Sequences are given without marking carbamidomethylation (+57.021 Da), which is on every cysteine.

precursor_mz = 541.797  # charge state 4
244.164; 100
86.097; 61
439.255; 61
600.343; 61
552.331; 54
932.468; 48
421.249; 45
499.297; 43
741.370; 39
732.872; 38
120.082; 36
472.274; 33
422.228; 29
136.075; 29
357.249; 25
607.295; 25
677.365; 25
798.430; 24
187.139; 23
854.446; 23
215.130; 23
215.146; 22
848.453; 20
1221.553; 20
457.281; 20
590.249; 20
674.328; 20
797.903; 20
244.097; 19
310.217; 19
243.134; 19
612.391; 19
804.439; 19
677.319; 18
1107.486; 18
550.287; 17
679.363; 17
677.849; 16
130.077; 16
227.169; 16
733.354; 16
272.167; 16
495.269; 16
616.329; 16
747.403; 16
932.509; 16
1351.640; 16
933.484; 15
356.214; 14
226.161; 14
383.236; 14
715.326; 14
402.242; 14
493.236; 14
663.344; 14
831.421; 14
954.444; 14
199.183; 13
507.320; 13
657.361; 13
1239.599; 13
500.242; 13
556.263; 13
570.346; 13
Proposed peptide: EILTLLQGVHQGAGFQDIPK [confident]
PTMs: none
Elemental formula: C98H158N26O29
Monoisotopic mass: 2163.1688 Da
Share of listed intensity explained: 44%
Bonds covered: 12 of 19
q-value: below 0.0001
Protein's organism: Homo sapiens
Neutral mass: 2163.159 Da
Ions assigned:
* 244.164 = y2
* 86.097 = imm(L/I)
* 439.255 = b4-H2O
* 600.343 = y5
* 552.331 = b5-H2O
* 932.468 = y9
* 741.370 = y14 2+
* 732.872 = y14-NH3 2+
* 120.082 = imm(F)
* 472.274 = y4
* 357.249 = y3
* 854.446 = y16 2+
* 797.903 = y15 2+
* 243.134 = b2
* 804.439 = y7
* 747.403 = y6
* 356.214 = b3
* 570.346 = b5

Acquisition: Sampled organism(s): Homo sapiens. Tryptic digest of 4 µg cell lysate injected directly onto a 2 m, 100 µm i.d. monolithic silica C18 capillary column; 8 h gradient at 500 nL/min; TripleTOF 5600; triplicate measurements. Sample conditions: strain: induced pluripotent stem cell line 606A1, passage 46; material: cell lysate. Proteins were cut into peptides with trypsin. These spectra were measured on TripleTOF 5600.